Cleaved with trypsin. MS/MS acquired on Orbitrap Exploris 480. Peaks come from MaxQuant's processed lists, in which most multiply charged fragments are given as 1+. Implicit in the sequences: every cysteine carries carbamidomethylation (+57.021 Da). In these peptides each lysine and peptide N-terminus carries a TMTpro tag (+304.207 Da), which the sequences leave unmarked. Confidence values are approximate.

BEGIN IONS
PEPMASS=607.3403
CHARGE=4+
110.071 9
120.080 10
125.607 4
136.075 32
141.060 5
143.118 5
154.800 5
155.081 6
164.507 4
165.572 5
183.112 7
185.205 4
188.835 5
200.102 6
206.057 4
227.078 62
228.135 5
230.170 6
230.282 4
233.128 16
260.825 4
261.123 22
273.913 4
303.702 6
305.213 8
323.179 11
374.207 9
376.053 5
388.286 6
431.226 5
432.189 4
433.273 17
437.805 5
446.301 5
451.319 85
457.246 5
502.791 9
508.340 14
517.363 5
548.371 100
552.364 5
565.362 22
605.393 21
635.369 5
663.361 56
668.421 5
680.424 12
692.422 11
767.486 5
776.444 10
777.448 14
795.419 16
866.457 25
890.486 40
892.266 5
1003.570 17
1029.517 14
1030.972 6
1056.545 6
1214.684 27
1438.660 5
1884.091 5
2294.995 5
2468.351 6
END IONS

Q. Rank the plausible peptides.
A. QTEINLPYITADASGPK
Probability correct: 99%

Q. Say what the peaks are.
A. 136.075 -> Y immonium, 155.081 -> int. GP, 228.135 -> int. IN, 233.128 -> int. PY-CO, 261.123 -> int. PY, 305.213 -> whole tag, 374.207 -> int. LPY, 433.273 -> b1, 451.319 -> y1, 548.371 -> y2, 605.393 -> y3, 635.369 -> a3, 663.361 -> b3, 692.422 -> y4, 776.444 -> b4, 890.486 -> b5, 1003.570 -> b6

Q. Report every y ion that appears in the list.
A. y1, y2, y3 and y4.